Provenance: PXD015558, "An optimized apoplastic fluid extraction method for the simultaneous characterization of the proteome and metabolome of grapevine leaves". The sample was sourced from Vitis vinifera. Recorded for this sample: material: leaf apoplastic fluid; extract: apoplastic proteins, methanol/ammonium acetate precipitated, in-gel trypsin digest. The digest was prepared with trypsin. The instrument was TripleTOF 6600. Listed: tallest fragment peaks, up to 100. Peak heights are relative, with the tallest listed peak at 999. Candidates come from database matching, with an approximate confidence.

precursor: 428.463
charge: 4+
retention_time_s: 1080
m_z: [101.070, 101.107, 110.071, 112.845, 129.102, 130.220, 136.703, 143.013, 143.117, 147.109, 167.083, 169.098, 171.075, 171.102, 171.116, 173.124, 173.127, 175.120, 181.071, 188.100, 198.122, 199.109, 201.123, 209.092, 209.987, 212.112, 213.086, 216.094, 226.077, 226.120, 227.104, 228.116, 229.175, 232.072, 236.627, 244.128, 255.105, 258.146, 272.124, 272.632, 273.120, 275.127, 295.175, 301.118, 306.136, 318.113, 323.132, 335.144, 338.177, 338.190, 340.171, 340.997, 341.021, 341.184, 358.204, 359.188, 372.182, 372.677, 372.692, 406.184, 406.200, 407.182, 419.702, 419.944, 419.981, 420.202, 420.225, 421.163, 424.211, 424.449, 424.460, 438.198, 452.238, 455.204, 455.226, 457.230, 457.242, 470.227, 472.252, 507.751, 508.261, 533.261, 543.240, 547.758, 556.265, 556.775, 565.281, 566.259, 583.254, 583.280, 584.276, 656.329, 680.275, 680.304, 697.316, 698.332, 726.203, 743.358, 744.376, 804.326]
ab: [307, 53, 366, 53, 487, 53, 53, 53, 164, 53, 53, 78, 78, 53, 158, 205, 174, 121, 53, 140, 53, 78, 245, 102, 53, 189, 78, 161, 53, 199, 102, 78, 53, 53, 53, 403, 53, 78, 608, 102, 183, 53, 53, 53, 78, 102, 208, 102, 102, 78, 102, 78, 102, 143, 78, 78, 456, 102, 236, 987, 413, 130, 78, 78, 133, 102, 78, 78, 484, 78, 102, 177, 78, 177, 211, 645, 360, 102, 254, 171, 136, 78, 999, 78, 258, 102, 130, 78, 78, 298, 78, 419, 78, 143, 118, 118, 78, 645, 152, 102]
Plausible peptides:
- KDPNQNTGISIHAC(+57.02)R: 0.99
Modified residues: carbamidomethylation on C14
Molecular formula: C69H115N25O24S
Monoisotopic mass: 1709.8268 Da
Matched intensity: 64%
Order taken from the database: K1-D2, G8-I9
What each peak is: {"y4": 543.240, "y3": 406.184, "y6": 743.358, "y4 2+": 272.124, "parent-NH3 4+": 424.211, "y6 2+": 372.182, "y5": 656.329, "b2": 244.128, "H immonium": 110.071, "y8 2+": 457.242, "Q immonium": 101.070, "b5": 583.280, "y10-NH3 2+": 556.265, "int IS": 201.123, "b4": 455.226, "b2-H2O": 226.120, "int NTG": 273.120, "b4-NH3": 438.198, "int IS-CO": 173.127, "y9 2+": 507.751, "int GI-CO": 143.117, "int NT": 216.094, "int GI": 171.116, "b3": 341.184, "b6-NH3": 680.304, "int NT-CO": 188.100, "y9 2+ M+1": 508.261, "y3 M+1": 407.182, "b5-H2O": 565.281, "y1": 175.120, "b6": 697.316, "b2-NH3": 227.104, "y2-NH3": 318.113, "y2": 335.144, "int SIH": 338.177, "b6-H2O 2+": 340.171, "y7-NH3 2+": 420.202, "parent-NH3 4+ M+1": 424.460, "y10-NH3 2+ M+1": 556.775, "int DP": 213.086, "b4 2+": 228.116, "int GIS": 258.146, "int TGIS": 359.188, "b5-NH3": 566.259, "b5 M+1": 584.276, "a1": 101.107, "int AC(+57.02)": 232.072, "int NTG-H2O": 255.105}